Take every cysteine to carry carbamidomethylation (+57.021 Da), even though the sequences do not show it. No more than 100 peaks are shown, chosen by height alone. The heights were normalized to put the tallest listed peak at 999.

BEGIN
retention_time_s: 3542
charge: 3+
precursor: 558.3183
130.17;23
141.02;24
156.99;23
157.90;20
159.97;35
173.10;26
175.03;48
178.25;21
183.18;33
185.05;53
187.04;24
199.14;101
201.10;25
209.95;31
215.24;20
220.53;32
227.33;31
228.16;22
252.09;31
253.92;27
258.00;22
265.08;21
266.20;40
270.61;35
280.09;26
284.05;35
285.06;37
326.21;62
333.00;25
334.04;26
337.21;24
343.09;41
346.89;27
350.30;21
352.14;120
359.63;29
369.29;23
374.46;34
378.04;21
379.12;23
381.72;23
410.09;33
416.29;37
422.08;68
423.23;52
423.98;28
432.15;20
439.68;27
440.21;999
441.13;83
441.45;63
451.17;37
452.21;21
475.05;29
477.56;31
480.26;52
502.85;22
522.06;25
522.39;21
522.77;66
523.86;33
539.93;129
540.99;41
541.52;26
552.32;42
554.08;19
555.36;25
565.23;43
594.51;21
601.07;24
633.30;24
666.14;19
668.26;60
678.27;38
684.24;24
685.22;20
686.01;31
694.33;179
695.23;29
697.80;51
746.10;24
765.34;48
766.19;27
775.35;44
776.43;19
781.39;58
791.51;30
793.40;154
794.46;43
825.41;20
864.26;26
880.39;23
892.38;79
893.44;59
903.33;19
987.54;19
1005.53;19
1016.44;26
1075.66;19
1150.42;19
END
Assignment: TIHVNEVVLLDPPAR (confident)
Molecular formula: C75H125N21O22 | Mass error: +1.4 ppm | Matched intensity: 43% | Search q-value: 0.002 | Residues whose order the peaks leave open: T1-H3, L10-D11, P13-A14
Fragment assignments:
440.21,y_4
694.33,b_6
793.40,b_7
352.14,b_3
441.13,y_4 iso1
892.38,b_8
668.26,y_6
781.39,y_7
175.03,y_1
565.23,b_5
794.46,b_7 iso1
343.09,y_3
451.17,b_4
695.23,b_6 iso1
187.04,a_2
880.39,y_8
1005.53,b_9

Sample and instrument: Proteolysis: trypsin. Fragmentation used: HCD. Fragment m/z values are accurate only to about 0.5.